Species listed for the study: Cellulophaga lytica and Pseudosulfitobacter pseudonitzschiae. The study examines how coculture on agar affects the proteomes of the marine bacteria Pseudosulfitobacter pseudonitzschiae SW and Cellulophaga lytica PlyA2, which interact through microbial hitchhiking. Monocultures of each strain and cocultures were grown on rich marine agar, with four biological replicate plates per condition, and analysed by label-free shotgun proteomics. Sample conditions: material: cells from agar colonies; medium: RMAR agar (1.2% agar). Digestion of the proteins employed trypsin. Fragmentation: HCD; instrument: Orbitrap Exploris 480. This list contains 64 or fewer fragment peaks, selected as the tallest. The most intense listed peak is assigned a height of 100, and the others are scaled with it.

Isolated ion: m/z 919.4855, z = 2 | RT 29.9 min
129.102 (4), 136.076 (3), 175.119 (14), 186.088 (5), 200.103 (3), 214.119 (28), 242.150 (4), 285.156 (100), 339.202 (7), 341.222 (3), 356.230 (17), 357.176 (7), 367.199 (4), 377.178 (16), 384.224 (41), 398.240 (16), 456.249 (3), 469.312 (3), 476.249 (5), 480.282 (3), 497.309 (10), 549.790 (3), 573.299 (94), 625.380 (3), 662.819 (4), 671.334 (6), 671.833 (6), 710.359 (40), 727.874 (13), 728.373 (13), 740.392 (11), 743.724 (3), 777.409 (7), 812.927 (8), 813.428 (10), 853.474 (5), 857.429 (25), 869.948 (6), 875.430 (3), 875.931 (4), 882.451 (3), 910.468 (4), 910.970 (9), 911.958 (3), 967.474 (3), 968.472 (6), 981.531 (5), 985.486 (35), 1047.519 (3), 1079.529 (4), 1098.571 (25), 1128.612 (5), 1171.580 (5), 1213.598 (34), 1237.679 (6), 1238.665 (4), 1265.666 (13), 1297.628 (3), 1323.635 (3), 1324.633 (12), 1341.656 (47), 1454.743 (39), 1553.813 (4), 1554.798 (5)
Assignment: VNAVIQDIQFHPVSDR
Chance of being right: 0.99
Modifications: none
Theoretical neutral mass: 1836.9482 Da
Bond coverage: 14 of 15
Protein's organism: Cellulophaga lytica
Neutral mass: 1836.956 Da
Order not shown by the fragments: S14-D15
Marked peaks: y1 = 175.119 | int(NA) = 186.088 | b2 = 214.119 | int(IQ) = 242.150 | b3 = 285.156 | a4 = 356.230 | int(IQD) = 357.176 | b4-17 = 367.199 | y3 = 377.178 | b4 = 384.224 | int(NAVI) = 398.240 | int(VIQD) = 456.249 | a5 = 469.312 | y4 = 476.249 | b5-17 = 480.282 | b5 = 497.309 | y9(2+) = 549.790 | y5 = 573.299 | y11-17(2+) = 662.819 | y11(2+) = 671.334 | y11(2+) isotope = 671.833 | y6 = 710.359 | y12(2+) = 727.874 | y12(2+) isotope = 728.373 | b7 = 740.392 | y13(2+) = 777.409 | y14(2+) = 812.927 | y14(2+) isotope = 813.428 | b8 = 853.474 | y7 = 857.429 | y15(2+) = 869.948 | precursor-17(2+) = 910.970 | y8-18 = 967.474 | b9 = 981.531 | y8 = 985.486 | y9 = 1098.571 | b10 = 1128.612 | y10 = 1213.598 | b11 = 1265.666 | y11-18 = 1323.635 | y11-17 = 1324.633 | y11 = 1341.656 | y12 = 1454.743 | y13 = 1553.813